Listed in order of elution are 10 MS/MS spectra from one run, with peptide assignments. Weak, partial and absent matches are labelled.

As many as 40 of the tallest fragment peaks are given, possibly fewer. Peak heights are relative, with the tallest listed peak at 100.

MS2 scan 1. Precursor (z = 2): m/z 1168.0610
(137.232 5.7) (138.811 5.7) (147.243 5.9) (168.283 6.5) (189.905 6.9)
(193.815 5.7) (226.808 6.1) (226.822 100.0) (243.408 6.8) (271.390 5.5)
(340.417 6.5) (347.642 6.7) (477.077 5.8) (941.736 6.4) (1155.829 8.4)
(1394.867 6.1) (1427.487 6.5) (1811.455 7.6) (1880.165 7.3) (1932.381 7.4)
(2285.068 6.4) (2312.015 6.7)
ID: none found

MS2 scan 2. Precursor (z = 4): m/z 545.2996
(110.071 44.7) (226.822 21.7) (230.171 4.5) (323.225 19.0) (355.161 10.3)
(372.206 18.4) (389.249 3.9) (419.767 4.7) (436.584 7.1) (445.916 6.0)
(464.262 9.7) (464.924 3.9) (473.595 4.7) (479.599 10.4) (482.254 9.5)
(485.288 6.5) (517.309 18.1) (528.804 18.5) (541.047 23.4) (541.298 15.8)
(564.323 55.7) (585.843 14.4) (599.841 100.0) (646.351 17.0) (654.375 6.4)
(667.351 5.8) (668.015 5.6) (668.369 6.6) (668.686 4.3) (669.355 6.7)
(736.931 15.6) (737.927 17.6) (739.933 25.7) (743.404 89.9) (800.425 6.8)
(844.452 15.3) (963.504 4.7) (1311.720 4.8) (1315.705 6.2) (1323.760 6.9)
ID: not identified

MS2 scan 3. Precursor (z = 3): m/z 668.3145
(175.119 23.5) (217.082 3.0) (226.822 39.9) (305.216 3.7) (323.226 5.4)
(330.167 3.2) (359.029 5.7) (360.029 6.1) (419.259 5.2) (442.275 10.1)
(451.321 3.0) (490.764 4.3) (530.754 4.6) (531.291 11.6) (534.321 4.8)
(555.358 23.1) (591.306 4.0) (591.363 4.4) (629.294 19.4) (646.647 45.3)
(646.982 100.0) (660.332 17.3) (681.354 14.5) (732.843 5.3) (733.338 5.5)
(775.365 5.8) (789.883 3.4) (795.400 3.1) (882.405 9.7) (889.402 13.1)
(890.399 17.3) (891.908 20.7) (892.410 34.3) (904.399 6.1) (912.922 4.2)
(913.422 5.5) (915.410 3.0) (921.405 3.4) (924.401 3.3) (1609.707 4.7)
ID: no reliable match
A peptide near this m/z would explain some peaks: (+304.21)-NFDNM(+15.99)REDEGLADR (3+), giving y1 175.12, y5 531.29, y6 660.33, b3 681.35, b4 795.40, y8 904.40

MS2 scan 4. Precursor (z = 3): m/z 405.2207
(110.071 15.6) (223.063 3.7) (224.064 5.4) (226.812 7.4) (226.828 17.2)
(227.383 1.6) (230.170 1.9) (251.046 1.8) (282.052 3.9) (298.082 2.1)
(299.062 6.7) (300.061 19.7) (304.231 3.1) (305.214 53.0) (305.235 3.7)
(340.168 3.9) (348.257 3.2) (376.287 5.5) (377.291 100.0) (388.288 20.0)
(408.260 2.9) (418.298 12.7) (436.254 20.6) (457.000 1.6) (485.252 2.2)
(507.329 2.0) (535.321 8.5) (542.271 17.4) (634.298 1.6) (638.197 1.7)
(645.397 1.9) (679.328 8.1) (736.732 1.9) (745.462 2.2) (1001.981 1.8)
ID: (+304.21)-MVHGFYR (prob. 0.70)
Assigned peaks: [(110.07, "H immonium"), (305.21, "whole tag"), (340.17, "y5(2+)"), (408.26, "a1"), (436.25, "b1"), (485.25, "y3"), (507.33, "a2"), (535.32, "b2"), (542.27, "y4"), (679.33, "y5")]

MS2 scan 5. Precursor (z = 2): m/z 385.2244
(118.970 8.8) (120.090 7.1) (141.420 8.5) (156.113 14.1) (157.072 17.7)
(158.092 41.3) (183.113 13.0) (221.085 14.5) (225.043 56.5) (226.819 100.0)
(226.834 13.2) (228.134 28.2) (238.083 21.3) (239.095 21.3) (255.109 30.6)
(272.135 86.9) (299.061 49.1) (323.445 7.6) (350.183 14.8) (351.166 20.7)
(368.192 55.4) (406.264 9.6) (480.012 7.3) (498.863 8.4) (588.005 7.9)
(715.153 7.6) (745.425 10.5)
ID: none found

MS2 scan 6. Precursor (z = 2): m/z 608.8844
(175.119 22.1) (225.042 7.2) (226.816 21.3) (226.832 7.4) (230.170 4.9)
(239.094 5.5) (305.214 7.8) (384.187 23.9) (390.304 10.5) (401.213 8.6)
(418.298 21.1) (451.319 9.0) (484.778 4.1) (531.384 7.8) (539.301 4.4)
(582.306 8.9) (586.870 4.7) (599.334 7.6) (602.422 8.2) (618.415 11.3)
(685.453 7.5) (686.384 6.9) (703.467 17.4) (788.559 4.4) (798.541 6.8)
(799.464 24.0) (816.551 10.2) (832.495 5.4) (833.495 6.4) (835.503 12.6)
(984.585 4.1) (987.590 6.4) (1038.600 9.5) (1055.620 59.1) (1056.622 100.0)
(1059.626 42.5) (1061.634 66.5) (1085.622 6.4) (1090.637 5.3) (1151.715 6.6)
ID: (+304.21)-ILATLPER (prob. 0.90)
Mods: a TMTpro tag on the N-terminus | Cleavages seen: 6 of 7 | Residues the ladder does not order: P6-E7
Assigned peaks: [(175.12, "y1"), (305.21, "whole tag"), (384.19, "y3-NH3"), (390.30, "a1"), (401.21, "y3"), (418.30, "b1"), (531.38, "b2"), (602.42, "b3"), (685.45, "b4-H2O"), (686.38, "y6"), (703.47, "b4"), (788.56, "a5"), (798.54, "b5-H2O"), (799.46, "y7"), (816.55, "b5")]

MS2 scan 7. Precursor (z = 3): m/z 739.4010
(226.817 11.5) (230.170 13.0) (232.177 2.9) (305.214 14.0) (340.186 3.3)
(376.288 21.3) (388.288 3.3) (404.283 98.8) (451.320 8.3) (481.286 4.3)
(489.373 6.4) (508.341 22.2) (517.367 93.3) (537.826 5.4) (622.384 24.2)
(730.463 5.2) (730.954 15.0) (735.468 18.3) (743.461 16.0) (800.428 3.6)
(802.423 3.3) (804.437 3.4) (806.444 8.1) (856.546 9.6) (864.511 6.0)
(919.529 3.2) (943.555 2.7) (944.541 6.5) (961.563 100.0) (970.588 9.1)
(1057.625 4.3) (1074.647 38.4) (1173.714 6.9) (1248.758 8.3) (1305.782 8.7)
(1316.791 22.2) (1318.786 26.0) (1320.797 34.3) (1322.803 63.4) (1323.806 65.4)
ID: no reliable match
A peptide near this m/z would explain some peaks: (+304.21)-VLPELNGK(+304.21) (2+), giving y1 451.32, y2 508.34, b2 517.37, y3 622.38, y4 735.47, b4 743.46, b5 856.55, y5 864.51, y6 961.56, b6 970.59, y7 1074.65

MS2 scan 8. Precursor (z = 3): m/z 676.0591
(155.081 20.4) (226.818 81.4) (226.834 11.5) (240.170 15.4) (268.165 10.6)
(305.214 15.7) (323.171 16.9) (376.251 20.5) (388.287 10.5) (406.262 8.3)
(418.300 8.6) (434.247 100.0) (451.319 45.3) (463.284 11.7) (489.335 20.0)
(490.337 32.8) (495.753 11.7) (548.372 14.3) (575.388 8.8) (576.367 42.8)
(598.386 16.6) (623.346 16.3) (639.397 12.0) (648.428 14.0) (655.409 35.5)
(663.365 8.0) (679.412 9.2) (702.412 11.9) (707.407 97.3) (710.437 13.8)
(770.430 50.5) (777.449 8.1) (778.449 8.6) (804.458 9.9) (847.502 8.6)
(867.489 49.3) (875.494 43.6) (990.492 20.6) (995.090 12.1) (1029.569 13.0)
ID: no confident match

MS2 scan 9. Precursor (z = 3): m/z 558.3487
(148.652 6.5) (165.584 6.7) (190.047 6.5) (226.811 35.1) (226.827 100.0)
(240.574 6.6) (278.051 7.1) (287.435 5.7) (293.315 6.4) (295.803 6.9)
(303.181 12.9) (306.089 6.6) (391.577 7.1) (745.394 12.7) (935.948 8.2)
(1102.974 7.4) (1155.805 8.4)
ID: none found

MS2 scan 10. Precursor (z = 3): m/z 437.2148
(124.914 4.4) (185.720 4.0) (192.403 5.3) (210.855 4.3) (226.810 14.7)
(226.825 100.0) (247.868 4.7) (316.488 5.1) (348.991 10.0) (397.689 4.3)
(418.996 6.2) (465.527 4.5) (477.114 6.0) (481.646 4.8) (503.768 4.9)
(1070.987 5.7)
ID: unassigned

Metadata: The sample analysed here came from Bdellovibrio bacteriovorus HD100. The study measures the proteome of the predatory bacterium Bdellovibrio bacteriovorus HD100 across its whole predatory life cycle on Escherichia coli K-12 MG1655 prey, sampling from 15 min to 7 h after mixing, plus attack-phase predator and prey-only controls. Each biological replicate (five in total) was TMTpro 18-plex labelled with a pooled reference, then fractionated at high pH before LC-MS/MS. Sample details: strain: HD100 and K-12 MG1655; material: cell pellet; genotype: wild type; medium: Ca/HEPES buffer. Digestion enzyme: trypsin. Instrument: Orbitrap Fusion Lumos.